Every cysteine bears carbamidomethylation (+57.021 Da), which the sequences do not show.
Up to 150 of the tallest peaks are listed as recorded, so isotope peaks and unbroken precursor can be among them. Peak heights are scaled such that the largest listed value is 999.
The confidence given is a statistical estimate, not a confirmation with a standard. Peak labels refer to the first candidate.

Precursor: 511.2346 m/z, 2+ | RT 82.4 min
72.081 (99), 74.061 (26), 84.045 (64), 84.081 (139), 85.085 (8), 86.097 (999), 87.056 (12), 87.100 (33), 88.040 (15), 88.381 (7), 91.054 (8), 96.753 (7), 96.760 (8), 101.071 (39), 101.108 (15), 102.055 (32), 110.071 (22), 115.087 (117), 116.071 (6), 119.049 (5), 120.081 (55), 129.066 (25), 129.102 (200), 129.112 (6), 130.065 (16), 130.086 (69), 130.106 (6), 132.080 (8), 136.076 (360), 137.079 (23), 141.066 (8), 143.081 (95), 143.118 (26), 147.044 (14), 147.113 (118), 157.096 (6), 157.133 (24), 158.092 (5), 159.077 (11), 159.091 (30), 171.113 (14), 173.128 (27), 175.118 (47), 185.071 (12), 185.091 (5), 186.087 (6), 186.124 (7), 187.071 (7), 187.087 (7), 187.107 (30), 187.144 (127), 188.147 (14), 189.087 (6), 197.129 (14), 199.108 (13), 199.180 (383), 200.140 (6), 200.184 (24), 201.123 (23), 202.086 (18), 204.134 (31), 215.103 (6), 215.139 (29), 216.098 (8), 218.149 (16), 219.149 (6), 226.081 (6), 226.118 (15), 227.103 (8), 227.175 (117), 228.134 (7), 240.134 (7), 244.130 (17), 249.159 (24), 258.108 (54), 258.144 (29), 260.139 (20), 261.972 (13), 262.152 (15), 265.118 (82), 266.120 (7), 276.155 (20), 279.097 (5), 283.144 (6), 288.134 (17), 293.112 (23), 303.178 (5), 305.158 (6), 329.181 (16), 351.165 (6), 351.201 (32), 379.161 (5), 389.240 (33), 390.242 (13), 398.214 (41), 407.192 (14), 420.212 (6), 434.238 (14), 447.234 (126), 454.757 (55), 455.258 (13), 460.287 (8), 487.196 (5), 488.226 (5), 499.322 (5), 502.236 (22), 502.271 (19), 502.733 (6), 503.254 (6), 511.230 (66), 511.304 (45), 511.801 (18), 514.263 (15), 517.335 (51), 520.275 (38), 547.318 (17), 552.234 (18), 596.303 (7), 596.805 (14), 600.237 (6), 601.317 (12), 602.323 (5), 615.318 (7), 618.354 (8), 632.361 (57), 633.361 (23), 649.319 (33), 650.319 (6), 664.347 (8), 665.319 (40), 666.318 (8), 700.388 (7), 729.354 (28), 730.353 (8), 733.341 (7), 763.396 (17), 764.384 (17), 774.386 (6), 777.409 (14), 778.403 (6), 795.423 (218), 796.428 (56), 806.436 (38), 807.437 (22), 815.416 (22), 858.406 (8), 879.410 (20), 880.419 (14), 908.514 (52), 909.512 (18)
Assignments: 74.061 imm. T | 84.045 imm. E-H2O | 84.081 imm. K-NH3 | 85.085 imm. K-NH3 isotope | 87.056 imm. N | 101.108 imm. K | 102.055 imm. E | 120.081 imm. F | 129.102 y1-H2O | 130.086 y1-NH3 | 136.076 imm. Y | 137.079 imm. Y isotope | 147.113 y1 | 186.124 y2-H2O | 187.107 y2-NH3 | 204.134 y2 | 265.118 a2 | 266.120 a2 isotope | 293.112 b2 | 351.201 y3 | 379.161 a3 | 502.236 p-H2O^2+ | 502.733 p-H2O^2+ isotope | 511.230 p^2+ | 514.263 y4 | 615.318 y5 | 729.354 y6 | 730.353 y6 isotope | 858.406 y7
Top candidate: YENTYFGK [almost certain, 99%]
Chemical formula: C48H64N10O15; Calculated monoisotopic mass: 1020.4553 Da; Bond coverage: 7 of 7; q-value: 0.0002; Precursor neutral mass: 1020.455 Da
Likely interfering peptide: AADVLM[Oxidation]EEK (2+, m/z 511.25): 143.081 b2 | 258.108 b3 | 276.155 y2 | 552.234 y4 | 665.319 y5 | 764.384 y6 | 879.410 y7

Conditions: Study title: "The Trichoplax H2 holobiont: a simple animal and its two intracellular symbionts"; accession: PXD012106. The sample was sourced from Trichoplax sp. H2. The sample: material: whole animals. Digestion of the proteins employed trypsin. These are HCD spectra acquired on Q Exactive.